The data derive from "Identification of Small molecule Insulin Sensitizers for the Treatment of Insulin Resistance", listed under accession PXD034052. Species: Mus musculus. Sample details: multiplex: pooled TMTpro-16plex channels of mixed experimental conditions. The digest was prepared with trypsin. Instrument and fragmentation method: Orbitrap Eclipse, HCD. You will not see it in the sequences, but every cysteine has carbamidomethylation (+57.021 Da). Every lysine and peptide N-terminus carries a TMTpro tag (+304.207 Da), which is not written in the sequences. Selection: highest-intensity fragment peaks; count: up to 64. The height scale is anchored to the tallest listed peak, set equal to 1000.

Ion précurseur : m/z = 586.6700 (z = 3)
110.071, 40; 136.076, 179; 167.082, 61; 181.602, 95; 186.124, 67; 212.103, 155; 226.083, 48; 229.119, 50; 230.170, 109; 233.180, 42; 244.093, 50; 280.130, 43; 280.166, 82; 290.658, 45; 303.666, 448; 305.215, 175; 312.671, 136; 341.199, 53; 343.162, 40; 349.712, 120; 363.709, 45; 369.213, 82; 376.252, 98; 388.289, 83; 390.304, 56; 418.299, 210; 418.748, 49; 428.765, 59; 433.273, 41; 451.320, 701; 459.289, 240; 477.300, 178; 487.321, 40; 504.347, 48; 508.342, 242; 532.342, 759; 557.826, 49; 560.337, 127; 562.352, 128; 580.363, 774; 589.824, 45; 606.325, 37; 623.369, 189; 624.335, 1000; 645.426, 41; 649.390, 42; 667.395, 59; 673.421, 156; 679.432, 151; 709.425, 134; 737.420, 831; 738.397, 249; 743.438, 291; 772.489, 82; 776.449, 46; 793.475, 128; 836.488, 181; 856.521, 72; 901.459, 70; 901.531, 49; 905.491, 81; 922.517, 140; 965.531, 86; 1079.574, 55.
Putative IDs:
* ATM[+15.9949]LVENVEK 99%
Molecular formula: C64[13C]14H134N14[15N]4O24S; Precursor error: -0.5 ppm; Bond coverage: 9 of 9; Organism: Mus musculus; Measured neutral mass: 1756.988 Da; Order not shown by the fragments: none
Fragment annotation: [(624.335, "b3"), (737.420, "b4"), (580.363, "y2"), (451.320, "y1"), (459.289, "b2-H2O"), (836.488, "b5"), (477.300, "b2"), (305.215, "intact tag"), (673.421, "b4-CH4SO"), (679.432, "y3"), (922.517, "y5"), (709.425, "a4"), (562.352, "y2-H2O"), (793.475, "y4"), (560.337, "b3-CH4SO"), (376.252, "b1"), (965.531, "b6"), (772.489, "b5-CH4SO"), (905.491, "y5-NH3"), (1079.574, "b7"), (229.119, "int VE"), (244.093, "int EN"), (901.531, "b6-CH4SO"), (226.083, "int EN-H2O"), (776.449, "y4-NH3"), (343.162, "int VEN"), (606.325, "b3-H2O")]